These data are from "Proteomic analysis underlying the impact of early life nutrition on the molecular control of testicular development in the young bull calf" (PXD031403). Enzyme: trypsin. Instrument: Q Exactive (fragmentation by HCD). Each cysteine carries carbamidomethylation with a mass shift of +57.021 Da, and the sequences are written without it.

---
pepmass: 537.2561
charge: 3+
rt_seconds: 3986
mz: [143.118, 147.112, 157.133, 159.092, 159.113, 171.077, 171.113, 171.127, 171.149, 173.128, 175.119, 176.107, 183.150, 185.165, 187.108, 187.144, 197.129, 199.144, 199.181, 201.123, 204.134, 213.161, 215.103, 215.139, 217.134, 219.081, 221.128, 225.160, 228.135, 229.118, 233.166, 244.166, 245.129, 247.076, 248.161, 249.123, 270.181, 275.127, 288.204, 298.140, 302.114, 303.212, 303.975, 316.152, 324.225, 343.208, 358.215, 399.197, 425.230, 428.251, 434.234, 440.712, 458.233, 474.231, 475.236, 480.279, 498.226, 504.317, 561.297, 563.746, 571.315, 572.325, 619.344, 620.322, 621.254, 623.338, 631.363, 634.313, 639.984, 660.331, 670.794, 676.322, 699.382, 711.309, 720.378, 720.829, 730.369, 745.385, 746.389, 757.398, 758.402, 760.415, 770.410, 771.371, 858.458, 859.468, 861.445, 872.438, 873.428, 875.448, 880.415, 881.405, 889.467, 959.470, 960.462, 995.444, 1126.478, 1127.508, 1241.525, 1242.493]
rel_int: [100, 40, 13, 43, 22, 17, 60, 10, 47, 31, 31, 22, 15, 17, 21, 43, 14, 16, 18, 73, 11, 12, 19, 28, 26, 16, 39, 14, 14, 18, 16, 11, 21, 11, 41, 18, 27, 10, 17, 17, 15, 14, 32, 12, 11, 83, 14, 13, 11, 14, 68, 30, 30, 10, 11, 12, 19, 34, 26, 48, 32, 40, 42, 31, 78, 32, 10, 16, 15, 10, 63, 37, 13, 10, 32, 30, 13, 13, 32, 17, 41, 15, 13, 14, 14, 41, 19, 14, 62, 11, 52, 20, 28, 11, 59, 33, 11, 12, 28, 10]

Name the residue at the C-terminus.
Lysine, written K.

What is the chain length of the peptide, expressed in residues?
A total of 14 residues.

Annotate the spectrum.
{"147.112": "y1", "303.212": "y2", "561.297": "y4", "676.322": "y5", "880.415": "y7", "440.712": "y7++", "995.444": "y8", "498.226": "y8++", "1126.478": "y9", "563.746": "y9++", "1241.525": "y10", "621.254": "y10++", "670.794": "y11++", "171.113": "b2", "270.181": "b3", "711.309": "y12-H2O++", "143.118": "a2"}

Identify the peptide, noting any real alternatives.
GLVVDMDGFDEERK (confidence 0.99)